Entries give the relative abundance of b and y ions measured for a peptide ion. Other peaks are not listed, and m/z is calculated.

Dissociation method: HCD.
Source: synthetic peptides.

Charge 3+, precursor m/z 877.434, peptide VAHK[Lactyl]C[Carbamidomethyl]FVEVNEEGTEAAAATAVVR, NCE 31
171.113 | 13% (b2)
175.119 | 100% (y1)
273.174 | 9% (y5++)
274.187 | 10% (y2)
308.172 | 11% (b3)
373.256 | 14% (y3)
444.293 | 11% (y4)
508.288 | 9% (b4)
530.293 | 18% (y11++)
545.341 | 21% (y5)
616.378 | 39% (y6)
623.325 | 11% (y13++)
628.808 | 13% (b10++)
687.415 | 35% (y7)
758.452 | 63% (y8)
786.362 | 9% (b13++)
829.489 | 43% (y9)
908.458 | 6% (y18++)
958.532 | 40% (y10)
972.444 | 9% (b17++)
1043.481 | 5% (b19++)
1116.601 | 33% (y12)
1245.643 | 21% (y13)
1374.686 | 7% (y14)
1488.729 | 2% (y15)
1571.716 | 1% (b13)
1716.840 | 6% (y17)

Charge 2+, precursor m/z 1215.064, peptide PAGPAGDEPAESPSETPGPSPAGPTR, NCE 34
169.097 | 13% (b2)
226.119 | 26% (b3)
394.208 | 29% (b5)
451.230 | 18% (b6)
566.257 | 44% (b7)
598.331 | 20% (y6)
695.299 | 31% (b8)
936.490 | 100% (y10)
992.432 | 21% (b11)
1037.537 | 17% (y11)
1350.665 | 64% (y14)
1437.697 | 39% (y15)
1734.829 | 67% (y18)

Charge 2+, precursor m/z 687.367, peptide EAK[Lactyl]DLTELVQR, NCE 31
175.119 | 50% (y1)
201.087 | 3% (b2)
303.178 | 39% (y2)
373.214 | 2% (y6++)
401.203 | 35% (b3)
402.246 | 37% (y3)
487.269 | 11% (y8++)
515.330 | 48% (y4)
516.230 | 7% (b4)
587.327 | 14% (y9++)
629.314 | 1% (b5)
644.373 | 31% (y5)
730.362 | 2% (b6)
745.420 | 99% (y6)
858.504 | 96% (y7)
972.488 | 1% (b8)
973.531 | 100% (y8)
1173.647 | 11% (y9)

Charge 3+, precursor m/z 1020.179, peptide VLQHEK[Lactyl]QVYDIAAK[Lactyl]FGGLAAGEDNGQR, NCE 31
175.119 | 48% (y1)
295.138 | 4% (y5++)
360.199 | 9% (y3)
474.242 | 42% (y4)
589.269 | 16% (y5)
646.305 | 36% (y13++)
656.830 | 18% (b10++)
718.311 | 15% (y6)
748.891 | 8% (b12++)
775.333 | 56% (y7)
781.882 | 4% (y15++)
846.370 | 100% (y8)
884.467 | 26% (b14++)
917.407 | 75% (y9)
935.495 | 33% (b7)
1030.491 | 18% (y10)
1034.563 | 16% (b8)
1087.513 | 18% (y11)
1126.551 | 14% (y21++)
1142.602 | 6% (b20++)
1144.534 | 70% (y12)
1197.626 | 13% (b9)
1291.603 | 77% (y13)
1425.737 | 46% (b11)
1496.774 | 12% (b12)
1562.756 | 26% (y15)
1567.812 | 20% (b13)

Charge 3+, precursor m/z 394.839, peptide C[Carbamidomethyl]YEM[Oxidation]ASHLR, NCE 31
175.119 | 100% (y1)
213.135 | 12% (y3++)
256.651 | 13% (y4++)
288.203 | 37% (y2)
292.169 | 20% (y5++)
365.687 | 29% (y6++)
425.262 | 36% (y3)
430.208 | 21% (y7++)
511.740 | 21% (y8++)
512.294 | 27% (y4)
583.331 | 37% (y5)
730.366 | 13% (y6)
859.409 | 4% (y7)

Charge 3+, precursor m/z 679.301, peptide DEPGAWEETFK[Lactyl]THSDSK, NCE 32
147.113 | 39% (y1)
234.145 | 100% (y2)
245.077 | 47% (b2)
287.135 | 19% (y5++)
399.151 | 5% (b4)
436.204 | 20% (y4)
470.188 | 8% (b5)
561.775 | 5% (y9++)
573.263 | 31% (y5)
626.296 | 9% (y10++)
674.310 | 26% (y6)
681.796 | 7% (b11++)
690.818 | 18% (y11++)
783.857 | 12% (y12++)
819.376 | 17% (y13++)
847.886 | 7% (y14++)
874.427 | 26% (y7)
896.413 | 48% (y15++)
1021.495 | 2% (y8)
1122.543 | 17% (y9)
1251.585 | 12% (y10)
1380.628 | 4% (y11)
1566.707 | 9% (y12)

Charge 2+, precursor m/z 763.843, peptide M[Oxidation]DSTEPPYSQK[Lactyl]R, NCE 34
175.119 | 8% (y1)
263.070 | 25% (b2)
350.102 | 7% (b3)
375.235 | 2% (y2)
425.725 | 5% (y6++)
451.149 | 1% (b4)
474.251 | 19% (y7++)
503.294 | 2% (y3)
580.192 | 2% (b5)
590.326 | 6% (y4)
753.389 | 3% (y5)
850.442 | 15% (y6)
947.495 | 100% (y7)
1076.537 | 8% (y8)
1177.585 | 8% (y9)
1264.617 | 6% (y10)
1379.644 | 1% (y11)

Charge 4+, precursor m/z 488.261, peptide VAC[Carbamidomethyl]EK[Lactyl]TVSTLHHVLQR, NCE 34
171.113 | 15% (b2)
175.119 | 56% (y1)
303.178 | 11% (y2)
326.698 | 22% (y5++)
330.655 | 6% (b5++)
364.209 | 3% (y9+++)
395.228 | 49% (y6++)
416.262 | 20% (y3)
451.770 | 16% (y7++)
502.293 | 13% (y8++)
515.330 | 32% (y4)
545.809 | 71% (y9++)
595.344 | 18% (y10++)
645.867 | 15% (y11++)
652.389 | 100% (y5)
745.926 | 8% (y12++)
789.448 | 37% (y6)
810.447 | 4% (y13++)
902.532 | 8% (y7)
1003.580 | 4% (y8)
1090.612 | 11% (y9)

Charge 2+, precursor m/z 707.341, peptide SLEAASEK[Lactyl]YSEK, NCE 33
147.113 | 21% (y1)
201.123 | 100% (b2)
276.155 | 8% (y2)
330.166 | 49% (b3)
363.187 | 38% (y3)
401.203 | 11% (b4)
444.719 | 4% (b8++)
472.240 | 5% (b5)
526.251 | 41% (y4)
559.272 | 4% (b6)
688.315 | 4% (b7)
726.367 | 37% (y5)
855.409 | 29% (y6)
942.441 | 87% (y7)
1013.479 | 76% (y8)
1084.516 | 73% (y9)
1213.558 | 64% (y10)

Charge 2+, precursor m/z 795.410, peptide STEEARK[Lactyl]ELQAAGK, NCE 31
147.113 | 70% (y1)
189.087 | 13% (b2)
204.134 | 100% (y2)
275.171 | 94% (y3)
318.130 | 6% (b3)
346.208 | 38% (y4)
474.267 | 12% (y5)
502.238 | 16% (b8++)
518.209 | 13% (b5)
536.809 | 4% (y9++)
558.780 | 13% (b9++)
572.328 | 7% (y10++)
587.351 | 17% (y6)
622.810 | 6% (b10++)
636.849 | 11% (y11++)
658.328 | 9% (b11++)
674.310 | 6% (b6)
693.847 | 3% (b12++)
701.370 | 6% (y12++)
751.894 | 4% (y13++)
874.427 | 3% (b7)
916.510 | 1% (y8)
1003.469 | 31% (b8)
1072.611 | 5% (y9)
1116.553 | 27% (b9)
1244.612 | 51% (b10)
1272.691 | 8% (y11)
1315.649 | 18% (b11)
1386.686 | 30% (b12)
1401.733 | 1% (y12)
1443.707 | 7% (b13)